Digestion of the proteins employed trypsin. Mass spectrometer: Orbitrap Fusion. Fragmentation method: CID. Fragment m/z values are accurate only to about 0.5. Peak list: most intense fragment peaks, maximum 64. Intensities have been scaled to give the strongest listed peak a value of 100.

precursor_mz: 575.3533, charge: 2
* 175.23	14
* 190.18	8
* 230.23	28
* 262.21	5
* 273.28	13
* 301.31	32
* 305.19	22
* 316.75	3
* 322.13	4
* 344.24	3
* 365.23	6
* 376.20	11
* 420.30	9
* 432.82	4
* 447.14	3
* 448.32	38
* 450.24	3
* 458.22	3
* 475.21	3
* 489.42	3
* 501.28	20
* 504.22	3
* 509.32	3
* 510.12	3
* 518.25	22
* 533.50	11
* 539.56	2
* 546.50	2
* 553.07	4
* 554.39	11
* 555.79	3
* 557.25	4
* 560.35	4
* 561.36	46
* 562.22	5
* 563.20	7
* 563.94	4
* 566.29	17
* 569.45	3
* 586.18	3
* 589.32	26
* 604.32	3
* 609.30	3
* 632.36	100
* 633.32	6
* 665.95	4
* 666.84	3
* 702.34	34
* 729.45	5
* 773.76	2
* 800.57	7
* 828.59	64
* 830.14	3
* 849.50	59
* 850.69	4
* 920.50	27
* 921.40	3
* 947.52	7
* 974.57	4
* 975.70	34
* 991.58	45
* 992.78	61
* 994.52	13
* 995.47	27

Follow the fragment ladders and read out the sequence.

The uncharged mass of the precursor at m/z 575.3533 (2+) is 1148.692 Da.

The y ions, taken from the C-terminus, build up from water plus a proton (19.018):
y1 175.23: +156.21 = R
y2 322.13: +146.90 = F
y4 518.25: +196.12 = maybe P + V; order not shown
y5 589.32: +71.07 = A
y6 702.34: +113.02 = L/I
y7 849.50: +147.16 = F
The whole peptide (MH+) lies 300.20 above the last y ion, matching A with the terminal +229.16

b series, reading in from the N-terminus, initial value a proton (1.007):
b1 301.31: +300.30 = A with the terminal +229.16
b2 448.32: +147.01 = F
b3 561.36: +113.04 = L/I
b4 632.36: +71.00 = A
b5 729.45: +97.09 = P
b6 828.59: +99.14 = V
b7 975.70: +147.11 = F
The whole peptide (MH+ - H2O) lies 155.99 above the last b ion, matching R

Calculated mass 1148.691 Da; matched peptide (+229.16)-AFLAPVFR. The steps do not tell L from I, so the letters chosen there are not shown by the ladders.

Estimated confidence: confident
Fragment assignments: y1 +R = 175.23, y2 +F = 322.13, y4 +PV = 518.25, y5 +A = 589.32, y6 +L = 702.34, y7 +F = 849.50, b1 +(+229.16)-A = 301.31, b2 +F = 448.32, b3 +L = 561.36, b4 +A = 632.36, b5 +P = 729.45, b6 +V = 828.59, b7 +F = 975.70, y2-NH3 = 305.19, y4-NH3 = 501.28, a1 = 273.28, a2 = 420.30, a3 = 533.50, a6 = 800.57, parent-H2O^2 = 566.29, b3 iso1 = 562.22, b4 iso1 = 633.32, y7 iso1 = 850.69